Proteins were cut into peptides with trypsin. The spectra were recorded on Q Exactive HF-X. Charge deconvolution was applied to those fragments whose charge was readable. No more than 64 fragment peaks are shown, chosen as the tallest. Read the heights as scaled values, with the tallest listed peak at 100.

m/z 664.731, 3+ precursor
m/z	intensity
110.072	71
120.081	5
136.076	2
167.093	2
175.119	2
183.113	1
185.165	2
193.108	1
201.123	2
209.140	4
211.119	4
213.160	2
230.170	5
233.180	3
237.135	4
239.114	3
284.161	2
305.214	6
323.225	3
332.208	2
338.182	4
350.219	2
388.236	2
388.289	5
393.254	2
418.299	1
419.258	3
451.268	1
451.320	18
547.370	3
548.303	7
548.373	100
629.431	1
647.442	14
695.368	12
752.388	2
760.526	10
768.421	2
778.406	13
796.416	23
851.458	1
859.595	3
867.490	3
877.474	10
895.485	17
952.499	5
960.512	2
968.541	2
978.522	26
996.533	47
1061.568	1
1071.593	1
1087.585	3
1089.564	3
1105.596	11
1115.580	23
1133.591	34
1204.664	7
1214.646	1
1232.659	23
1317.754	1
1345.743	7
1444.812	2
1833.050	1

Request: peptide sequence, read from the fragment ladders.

The precursor appears at m/z 664.731 with charge 3+; its neutral mass is 1991.171 Da.

y fragments, read from the C-terminus, starting with one water and one proton (19.018):
y1 451.320: +432.302 = K(+304.21)
y2 548.373: +97.053 = P
y3 647.442: +99.069 = V
y4 760.526: +113.084 = L/I
y5 859.595: +99.069 = V
From the last y ion to the intact peptide (MH+): 1132.58 = a gap (residues unknown)

b ladder (N-terminus first), start = proton (1.007):
b1 419.258: +418.251 = N with the terminal +304.21
b2 548.303: +129.045 = E
b3 695.368: +147.065 = F
b4 796.416: +101.048 = T
b5 895.485: +99.069 = V
b6 996.533: +101.048 = T
b7 1133.591: +137.058 = H
b8 1232.659: +99.068 = V
b9 1345.743: +113.084 = L/I
b10 1444.812: +99.069 = V
From the last b ion up to MH+ less water: 529.36 = a gap that fits K(+304.21) + P (order open)

For the matched peptide, [TMTpro]-NEFTVTHVIVPK[TMTpro], the calculated mass is 1991.170 Da. The masses do not tell L from I, so that choice is not read from the ladders.

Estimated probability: 0.99
Marked peaks:
110.072 → imm. H
120.081 → imm. F
183.113 → int. TV-H2O
185.165 → int. VI-CO
201.123 → int. TV
209.140 → int. HV-CO
211.119 → int. TH-CO
213.160 → int. VI
237.135 → int. HV
239.114 → int. TH
305.214 → cleaved tag
338.182 → int. VTH
350.219 → int. HVI
419.258 → b1
451.268 → int. THVI
451.320 → y1
548.303 → b2
548.373 → y2
629.431 → y3-H2O
647.442 → y3
695.368 → b3
760.526 → y4
768.421 → a4
778.406 → b4-H2O
796.416 → b4
859.595 → y5
867.490 → a5
877.474 → b5-H2O
895.485 → b5
968.541 → a6
978.522 → b6-H2O
996.533 → b6
1105.596 → a7
1115.580 → b7-H2O
1133.591 → b7
1204.664 → a8
1214.646 → b8-H2O
1232.659 → b8
1317.754 → a9
1345.743 → b9
1444.812 → b10